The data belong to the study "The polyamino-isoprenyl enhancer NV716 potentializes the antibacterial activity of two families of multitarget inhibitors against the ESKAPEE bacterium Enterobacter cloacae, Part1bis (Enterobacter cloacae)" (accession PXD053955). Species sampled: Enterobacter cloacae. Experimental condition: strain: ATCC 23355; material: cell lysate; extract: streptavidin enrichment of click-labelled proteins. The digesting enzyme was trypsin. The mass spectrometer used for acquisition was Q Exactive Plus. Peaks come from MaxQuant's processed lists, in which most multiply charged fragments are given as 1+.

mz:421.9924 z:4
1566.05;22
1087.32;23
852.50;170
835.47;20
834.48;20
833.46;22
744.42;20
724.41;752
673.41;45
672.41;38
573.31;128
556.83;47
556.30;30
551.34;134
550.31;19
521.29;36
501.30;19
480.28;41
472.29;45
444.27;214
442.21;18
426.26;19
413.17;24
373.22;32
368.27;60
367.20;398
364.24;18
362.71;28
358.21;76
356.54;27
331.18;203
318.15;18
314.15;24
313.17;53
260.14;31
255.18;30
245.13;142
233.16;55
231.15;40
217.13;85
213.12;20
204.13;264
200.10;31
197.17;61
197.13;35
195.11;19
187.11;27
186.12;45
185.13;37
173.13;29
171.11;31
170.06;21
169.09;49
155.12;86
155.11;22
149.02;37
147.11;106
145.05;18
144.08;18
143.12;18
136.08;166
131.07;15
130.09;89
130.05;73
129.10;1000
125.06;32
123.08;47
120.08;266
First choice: KMALELFKPFIYGK, 99%
Modified residues: none | Molecular formula: C83H129N17O18S | Error: -1.0 ppm | Intensity explained: 76% | Source protein: DNA-directed RNA polymerase subunit beta' (rpoC, A0A7H8UAG5) | Neutral mass: 1683.940 Da | Stretches of unproven order: K1-M2, L6-F7, P9-F10
Peak labels: 120.08 is imm F, 129.10 is y1-H2O, 130.09 is y1-NH3, 136.08 is imm Y, 147.11 is y1, 185.13 is AL internal, 186.12 is y2-H2O, 187.11 is y2-NH3, 204.13 is y2, 217.13 is PF-CO internal, 245.13 is PF internal, 260.14 is b2, 313.17 is b3-H2O, 314.15 is b3-NH3, 331.18 is b3, 358.21 is PFI internal, 362.71 is y6++, 367.20 is y3, 373.22 is FKP internal, 444.27 is b4, 480.28 is y4, 556.83 is y9++, 573.31 is b5, 724.41 is y6, 833.46 is b7, 835.47 is y7-NH3, 852.50 is y7